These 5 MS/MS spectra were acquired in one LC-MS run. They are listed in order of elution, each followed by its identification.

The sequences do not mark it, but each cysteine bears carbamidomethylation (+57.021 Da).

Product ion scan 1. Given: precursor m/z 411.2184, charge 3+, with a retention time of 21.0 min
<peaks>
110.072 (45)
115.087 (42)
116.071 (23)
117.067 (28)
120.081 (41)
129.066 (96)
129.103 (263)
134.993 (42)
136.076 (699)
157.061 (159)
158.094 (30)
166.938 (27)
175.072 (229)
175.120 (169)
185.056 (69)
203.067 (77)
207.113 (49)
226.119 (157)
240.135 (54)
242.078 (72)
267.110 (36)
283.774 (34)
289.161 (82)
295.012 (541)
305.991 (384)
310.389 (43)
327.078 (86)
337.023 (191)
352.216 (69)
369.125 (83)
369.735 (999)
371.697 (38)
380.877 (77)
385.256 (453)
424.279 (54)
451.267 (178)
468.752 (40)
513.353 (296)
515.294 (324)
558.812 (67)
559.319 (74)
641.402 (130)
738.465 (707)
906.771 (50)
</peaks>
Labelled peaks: 175.120 (y(1) +R); 385.256 (y(3) +PL); 513.353 (y(4) +K); 641.402 (y(5) +Q); 738.465 (y(6) +P); 369.735 (y(6)(2+)); 451.267 (y(7)(2+) +Y); 515.294 (y(9)(2+) +GA); 558.812 (y(10)(2+) +S); 203.067 (b(2) +N(deam)S); 158.094 (y(1)-NH3); 185.056 (b(2)-H2O); 242.078 (b(3)-H2O); 175.072 (a(2)); 129.066 (int(GA)); 226.119 (int(PQ)); 136.076 (imm. Y)
Candidates, best first:
1) N(deam)SGAYPQKPLR - very high
Calculated mass: 1230.6357 Da
Precursor mass error: -1.9 ppm
Intensity explained: 64%
Bonds covered: 8 of 10

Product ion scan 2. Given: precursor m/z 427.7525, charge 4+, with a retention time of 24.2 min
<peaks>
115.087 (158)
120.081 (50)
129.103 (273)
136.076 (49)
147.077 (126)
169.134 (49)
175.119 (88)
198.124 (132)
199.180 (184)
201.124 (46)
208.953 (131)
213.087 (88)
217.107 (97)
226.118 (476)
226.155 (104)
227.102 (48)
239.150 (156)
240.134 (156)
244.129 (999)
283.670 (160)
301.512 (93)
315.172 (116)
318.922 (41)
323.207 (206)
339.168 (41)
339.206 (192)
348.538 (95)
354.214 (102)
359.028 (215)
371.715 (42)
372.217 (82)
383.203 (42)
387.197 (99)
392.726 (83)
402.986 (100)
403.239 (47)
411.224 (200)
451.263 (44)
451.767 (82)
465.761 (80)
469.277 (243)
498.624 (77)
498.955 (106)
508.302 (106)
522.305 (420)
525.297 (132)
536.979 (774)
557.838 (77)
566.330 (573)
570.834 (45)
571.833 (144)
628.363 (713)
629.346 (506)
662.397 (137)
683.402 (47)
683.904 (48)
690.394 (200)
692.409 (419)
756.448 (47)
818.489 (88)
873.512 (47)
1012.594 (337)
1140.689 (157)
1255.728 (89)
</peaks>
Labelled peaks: 147.077 (y(1) +Q); 244.129 (y(2) +P); 469.277 (y(4) +PK); 566.330 (y(5) +P); 283.670 (y(5)(2+)); 873.512 (y(8) +PPL); 1255.728 (y(11) +PER); 628.363 (y(11)(2+)); 692.409 (y(12)(2+) +K); 756.448 (y(13)(2+) +Q); 536.979 (y(14)(3+) +P); 402.986 (y(14)(4+)); 571.833 (b(10)(2+)); 226.118 (y(2)-H2O); 227.102 (y(2)-NH3); 354.214 (y(3)-H2O); 451.263 (y(4)-H2O); 662.397 (y(6)-NH3); 1012.594 (y(9)-NH3); 570.834 (y(10)-H2O(2+)); 683.402 (y(12)-H2O(2+)); 683.904 (y(12)-NH3(2+)); 169.134 (a(2)); 226.155 (int(KP)); 323.207 (int(PPK)); 383.203 (int(PER)); 690.394 (int(PERPPL)); 403.239 (y(14)(4+) iso1)
Candidates, best first:
1) VPQKPERPPLPPKPQ - very high
Calculated mass: 1706.9832 Da
Precursor mass error: -1.3 ppm
Intensity explained: 57%
Bonds covered: 9 of 14

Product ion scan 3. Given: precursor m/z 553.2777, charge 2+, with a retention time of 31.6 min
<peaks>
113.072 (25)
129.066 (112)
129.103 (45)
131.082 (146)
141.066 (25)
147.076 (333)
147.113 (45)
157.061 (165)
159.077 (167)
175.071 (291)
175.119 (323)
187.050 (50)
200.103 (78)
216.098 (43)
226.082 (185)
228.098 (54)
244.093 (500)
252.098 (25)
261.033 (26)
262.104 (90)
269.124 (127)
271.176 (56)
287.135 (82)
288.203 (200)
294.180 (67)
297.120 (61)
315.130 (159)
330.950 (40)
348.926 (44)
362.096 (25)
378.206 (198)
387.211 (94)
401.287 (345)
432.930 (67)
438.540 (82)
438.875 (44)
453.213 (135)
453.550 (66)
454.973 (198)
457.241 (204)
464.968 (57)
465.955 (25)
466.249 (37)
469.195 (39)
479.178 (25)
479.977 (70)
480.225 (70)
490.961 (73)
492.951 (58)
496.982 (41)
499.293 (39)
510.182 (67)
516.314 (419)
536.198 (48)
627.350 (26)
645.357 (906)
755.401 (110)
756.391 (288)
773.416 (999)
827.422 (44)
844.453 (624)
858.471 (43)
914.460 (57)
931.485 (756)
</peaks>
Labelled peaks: 175.119 (y(1) +R); 288.203 (y(2) +I); 401.287 (y(3) +I); 516.314 (y(4) +D); 645.357 (y(5) +E); 773.416 (y(6) +Q); 387.211 (y(6)(2+)); 844.453 (y(7) +A); 931.485 (y(8) +S); 466.249 (y(8)(2+)); 175.071 (b(2) +SS); 262.104 (b(3) +S); 271.176 (y(2)-NH3); 499.293 (y(4)-NH3); 627.350 (y(5)-H2O); 755.401 (y(6)-H2O); 756.391 (y(6)-NH3); 378.206 (y(6)-H2O(2+)); 827.422 (y(7)-NH3); 914.460 (y(8)-NH3); 457.241 (y(8)-H2O(2+)); 157.061 (b(2)-H2O); 244.093 (b(3)-H2O); 315.130 (b(4)-H2O); 147.076 (a(2)); 131.082 (int(SA-CO)); 141.066 (int(SA-H2O)); 159.077 (int(SA)); 200.103 (int(AQ)); 269.124 (int(SAQ-H2O)); 287.135 (int(SAQ))
Candidates, best first:
1) SSSAQEDIIR - very high
Calculated mass: 1104.5411 Da
Precursor mass error: -0.2 ppm
Intensity explained: 79%
Bonds covered: 8 of 9

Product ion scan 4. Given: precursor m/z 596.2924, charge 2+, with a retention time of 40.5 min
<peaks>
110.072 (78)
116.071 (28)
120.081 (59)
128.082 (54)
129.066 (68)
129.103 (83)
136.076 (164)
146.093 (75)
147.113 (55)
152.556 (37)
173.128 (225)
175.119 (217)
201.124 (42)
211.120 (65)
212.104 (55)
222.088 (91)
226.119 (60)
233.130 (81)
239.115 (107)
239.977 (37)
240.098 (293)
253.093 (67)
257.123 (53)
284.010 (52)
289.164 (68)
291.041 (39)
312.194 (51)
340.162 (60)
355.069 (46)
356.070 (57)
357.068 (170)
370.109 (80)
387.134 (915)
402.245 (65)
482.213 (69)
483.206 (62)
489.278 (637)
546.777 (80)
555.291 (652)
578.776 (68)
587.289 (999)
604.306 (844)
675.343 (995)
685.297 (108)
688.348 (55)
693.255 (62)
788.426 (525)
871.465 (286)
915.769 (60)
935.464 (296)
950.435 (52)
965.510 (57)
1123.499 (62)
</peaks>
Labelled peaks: 175.119 (y(1) +R); 289.164 (y(2) +N); 402.245 (y(3) +I); 489.278 (y(4) +S); 604.306 (y(5) +D); 675.343 (y(6) +A); 788.426 (y(7) +L); 935.464 (y(8) +M(ox)); 257.123 (b(2) +QQ); 871.465 (y(8)-CH4SO); 239.115 (b(2)-H2O); 240.098 (b(2)-NH3); 340.162 (b(3)-CH4SO); 387.134 (b(3)-NH3); 685.297 (b(6)-H2O); 587.289 (precursor-H2O(2+)); 173.128 (int(SI-CO)); 201.124 (int(SI))
Candidates, best first:
1) QQM(ox)LADSINR - very high
Calculated mass: 1190.5714 Da
Precursor mass error: -0.9 ppm
Intensity explained: 70%
Bonds covered: 8 of 9

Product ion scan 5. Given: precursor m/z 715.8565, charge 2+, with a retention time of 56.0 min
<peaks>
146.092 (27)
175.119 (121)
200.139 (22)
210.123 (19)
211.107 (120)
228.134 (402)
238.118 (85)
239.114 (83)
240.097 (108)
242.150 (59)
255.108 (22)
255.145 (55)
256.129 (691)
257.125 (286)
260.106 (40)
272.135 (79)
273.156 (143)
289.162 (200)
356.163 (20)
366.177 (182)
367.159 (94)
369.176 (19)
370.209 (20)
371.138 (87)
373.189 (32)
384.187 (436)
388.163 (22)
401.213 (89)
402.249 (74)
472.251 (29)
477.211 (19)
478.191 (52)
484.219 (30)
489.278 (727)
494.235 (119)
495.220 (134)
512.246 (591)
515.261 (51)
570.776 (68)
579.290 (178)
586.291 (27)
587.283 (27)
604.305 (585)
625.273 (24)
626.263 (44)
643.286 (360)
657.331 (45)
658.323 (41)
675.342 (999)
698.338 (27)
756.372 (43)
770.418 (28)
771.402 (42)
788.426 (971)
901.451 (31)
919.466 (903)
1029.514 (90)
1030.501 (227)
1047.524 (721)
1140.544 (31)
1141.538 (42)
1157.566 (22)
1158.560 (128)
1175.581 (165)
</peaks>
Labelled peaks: 175.119 (y(1) +R); 289.162 (y(2) +N); 402.249 (y(3) +I); 489.278 (y(4) +S); 272.135 (y(2)-NH3); 472.251 (y(4)-NH3); 771.402 (y(6)-H2O); 625.273 (b(5)-NH3)
Candidates, best first:
1) (carb)-VLQEEYHSINR - high
Calculated mass: 1429.6950 Da
Precursor mass error: +2.4 ppm
Intensity explained: 12%
Bonds covered: 4 of 10

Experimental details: Derived from Homo sapiens. The fragmentation method was HCD.